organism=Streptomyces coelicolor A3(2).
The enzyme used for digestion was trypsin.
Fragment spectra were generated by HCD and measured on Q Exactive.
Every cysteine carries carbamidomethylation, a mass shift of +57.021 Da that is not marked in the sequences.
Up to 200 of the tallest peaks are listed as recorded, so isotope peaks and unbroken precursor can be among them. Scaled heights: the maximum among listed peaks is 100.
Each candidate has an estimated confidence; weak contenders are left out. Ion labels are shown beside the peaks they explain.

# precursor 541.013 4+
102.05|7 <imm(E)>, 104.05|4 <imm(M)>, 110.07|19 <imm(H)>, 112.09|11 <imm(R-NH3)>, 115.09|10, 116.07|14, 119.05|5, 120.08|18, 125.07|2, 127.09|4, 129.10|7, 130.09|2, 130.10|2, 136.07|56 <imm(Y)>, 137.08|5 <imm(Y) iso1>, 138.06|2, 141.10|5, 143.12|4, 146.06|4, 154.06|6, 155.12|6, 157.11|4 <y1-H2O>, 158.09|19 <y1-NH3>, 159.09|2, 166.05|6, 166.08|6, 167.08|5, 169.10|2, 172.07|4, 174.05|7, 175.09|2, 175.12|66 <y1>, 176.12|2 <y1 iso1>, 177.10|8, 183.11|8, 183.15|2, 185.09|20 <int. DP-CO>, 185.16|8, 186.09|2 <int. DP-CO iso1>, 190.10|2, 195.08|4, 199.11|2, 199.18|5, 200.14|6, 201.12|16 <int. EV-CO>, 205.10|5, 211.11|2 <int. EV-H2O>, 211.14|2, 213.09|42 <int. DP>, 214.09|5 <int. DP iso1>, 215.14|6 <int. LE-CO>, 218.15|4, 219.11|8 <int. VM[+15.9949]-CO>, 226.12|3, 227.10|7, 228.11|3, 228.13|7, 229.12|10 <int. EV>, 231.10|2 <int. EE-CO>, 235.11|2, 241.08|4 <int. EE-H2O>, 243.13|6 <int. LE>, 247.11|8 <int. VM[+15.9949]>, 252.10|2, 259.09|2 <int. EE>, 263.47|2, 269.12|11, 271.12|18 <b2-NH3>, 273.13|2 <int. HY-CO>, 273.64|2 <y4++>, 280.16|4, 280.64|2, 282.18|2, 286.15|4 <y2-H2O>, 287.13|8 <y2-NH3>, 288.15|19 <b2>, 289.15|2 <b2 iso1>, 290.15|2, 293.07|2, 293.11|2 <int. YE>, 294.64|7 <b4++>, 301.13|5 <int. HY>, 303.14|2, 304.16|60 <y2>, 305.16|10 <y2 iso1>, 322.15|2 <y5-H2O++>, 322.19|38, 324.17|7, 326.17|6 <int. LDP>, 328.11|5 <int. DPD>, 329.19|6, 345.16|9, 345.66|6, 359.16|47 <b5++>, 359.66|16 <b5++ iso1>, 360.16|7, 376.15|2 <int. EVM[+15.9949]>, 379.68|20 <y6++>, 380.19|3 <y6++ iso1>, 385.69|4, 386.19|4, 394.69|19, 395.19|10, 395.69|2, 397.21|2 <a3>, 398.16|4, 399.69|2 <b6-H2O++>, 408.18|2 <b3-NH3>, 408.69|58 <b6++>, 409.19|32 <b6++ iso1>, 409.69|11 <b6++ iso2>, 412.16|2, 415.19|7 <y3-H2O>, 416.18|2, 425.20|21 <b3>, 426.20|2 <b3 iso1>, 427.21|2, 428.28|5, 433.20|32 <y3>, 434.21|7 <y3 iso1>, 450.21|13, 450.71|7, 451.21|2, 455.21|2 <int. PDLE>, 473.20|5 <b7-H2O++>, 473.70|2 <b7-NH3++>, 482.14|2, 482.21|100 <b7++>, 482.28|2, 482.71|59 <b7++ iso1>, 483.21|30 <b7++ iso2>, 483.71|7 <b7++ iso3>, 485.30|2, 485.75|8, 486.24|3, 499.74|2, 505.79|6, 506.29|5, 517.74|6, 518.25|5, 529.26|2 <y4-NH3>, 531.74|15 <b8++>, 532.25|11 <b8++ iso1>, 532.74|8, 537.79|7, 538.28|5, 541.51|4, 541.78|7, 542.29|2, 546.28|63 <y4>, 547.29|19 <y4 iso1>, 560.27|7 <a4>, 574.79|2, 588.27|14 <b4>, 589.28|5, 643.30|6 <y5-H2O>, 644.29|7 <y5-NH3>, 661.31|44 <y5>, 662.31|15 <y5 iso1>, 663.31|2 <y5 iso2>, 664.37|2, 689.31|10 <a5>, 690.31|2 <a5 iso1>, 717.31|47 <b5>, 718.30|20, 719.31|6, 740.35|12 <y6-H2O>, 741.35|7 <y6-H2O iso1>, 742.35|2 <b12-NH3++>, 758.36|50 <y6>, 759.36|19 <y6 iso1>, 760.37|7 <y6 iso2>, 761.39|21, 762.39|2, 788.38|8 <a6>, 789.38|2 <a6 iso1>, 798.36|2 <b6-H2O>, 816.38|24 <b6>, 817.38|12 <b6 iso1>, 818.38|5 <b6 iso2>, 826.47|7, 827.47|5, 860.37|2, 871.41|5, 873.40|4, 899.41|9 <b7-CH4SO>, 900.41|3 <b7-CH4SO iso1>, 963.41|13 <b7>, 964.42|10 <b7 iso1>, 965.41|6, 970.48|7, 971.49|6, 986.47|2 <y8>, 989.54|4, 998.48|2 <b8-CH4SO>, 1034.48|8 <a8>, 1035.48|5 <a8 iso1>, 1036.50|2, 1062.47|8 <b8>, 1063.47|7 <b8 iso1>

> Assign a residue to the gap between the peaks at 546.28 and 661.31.
The separation is 115.03, consistent with aspartate (D) at residue mass 115.03.

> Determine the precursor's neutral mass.
2160.023 Da; that is (m/z − 1.00728) times 4.

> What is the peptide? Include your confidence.
MRHYEVM[+15.9949]VILDPDLEER - 0.99

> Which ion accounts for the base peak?
Ion: b7++. m/z: 482.21. Corresponds to the first 7 residues (MRHYEVM), charge 2+.

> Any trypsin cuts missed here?
missed=1; after R2.